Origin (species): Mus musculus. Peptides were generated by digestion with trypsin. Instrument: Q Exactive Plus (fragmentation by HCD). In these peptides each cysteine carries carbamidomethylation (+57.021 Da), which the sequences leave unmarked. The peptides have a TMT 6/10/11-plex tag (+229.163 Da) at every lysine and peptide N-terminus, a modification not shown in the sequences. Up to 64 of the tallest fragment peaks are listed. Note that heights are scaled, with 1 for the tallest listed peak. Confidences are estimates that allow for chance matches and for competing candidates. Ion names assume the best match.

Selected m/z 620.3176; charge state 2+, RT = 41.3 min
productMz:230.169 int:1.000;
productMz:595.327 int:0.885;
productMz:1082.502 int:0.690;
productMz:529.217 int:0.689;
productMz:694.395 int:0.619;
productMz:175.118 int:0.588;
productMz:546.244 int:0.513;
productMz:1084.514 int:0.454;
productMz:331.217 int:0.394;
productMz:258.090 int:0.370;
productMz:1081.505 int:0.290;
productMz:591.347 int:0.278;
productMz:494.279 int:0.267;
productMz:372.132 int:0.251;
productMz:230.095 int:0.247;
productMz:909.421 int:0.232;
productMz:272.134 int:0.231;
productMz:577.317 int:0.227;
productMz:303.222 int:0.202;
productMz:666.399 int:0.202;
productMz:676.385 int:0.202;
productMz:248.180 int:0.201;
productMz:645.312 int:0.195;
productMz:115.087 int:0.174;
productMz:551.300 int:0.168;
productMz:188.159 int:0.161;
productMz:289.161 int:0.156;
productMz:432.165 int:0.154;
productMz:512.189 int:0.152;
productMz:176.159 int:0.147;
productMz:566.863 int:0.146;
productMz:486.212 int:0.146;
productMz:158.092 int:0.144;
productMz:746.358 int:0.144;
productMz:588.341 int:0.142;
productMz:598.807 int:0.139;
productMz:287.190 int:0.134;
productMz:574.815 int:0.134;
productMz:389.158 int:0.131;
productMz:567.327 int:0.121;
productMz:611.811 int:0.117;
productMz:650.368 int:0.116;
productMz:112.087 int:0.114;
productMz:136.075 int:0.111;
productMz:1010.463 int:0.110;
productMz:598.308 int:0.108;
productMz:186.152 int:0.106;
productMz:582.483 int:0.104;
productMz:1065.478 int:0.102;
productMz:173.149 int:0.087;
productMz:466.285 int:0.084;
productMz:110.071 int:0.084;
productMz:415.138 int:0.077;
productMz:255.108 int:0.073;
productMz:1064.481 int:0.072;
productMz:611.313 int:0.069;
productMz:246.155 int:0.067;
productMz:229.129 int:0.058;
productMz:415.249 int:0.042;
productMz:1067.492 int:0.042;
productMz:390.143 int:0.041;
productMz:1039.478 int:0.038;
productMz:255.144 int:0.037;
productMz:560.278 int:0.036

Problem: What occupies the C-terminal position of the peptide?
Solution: Arginine, symbol R.

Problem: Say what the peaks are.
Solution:
230.169 → whole tag
595.327 → b_3
529.217 → y_4-NH3
694.395 → b_4
175.118 → y_1
546.244 → y_4
331.217 → b_1
258.090 → int(PC)
494.279 → b_2
372.132 → int(PCN)
230.095 → int(PC-CO)
909.421 → y_7
272.134 → y_2-NH3
577.317 → b_3-H2O
303.222 → a_1
666.399 → a_4
676.385 → b_4-H2O
645.312 → y_5
289.161 → y_2
432.165 → y_3-NH3
158.092 → y_1-NH3
746.358 → y_6
567.327 → a_3
611.811 → prec-NH3++
112.087 → R-NH3 immonium
136.075 → Y immonium
466.285 → a_2
611.313 → prec-H2O++

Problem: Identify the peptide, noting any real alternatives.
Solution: TYTVPCNR
Estimated probability: 99%

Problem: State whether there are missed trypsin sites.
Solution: No, none.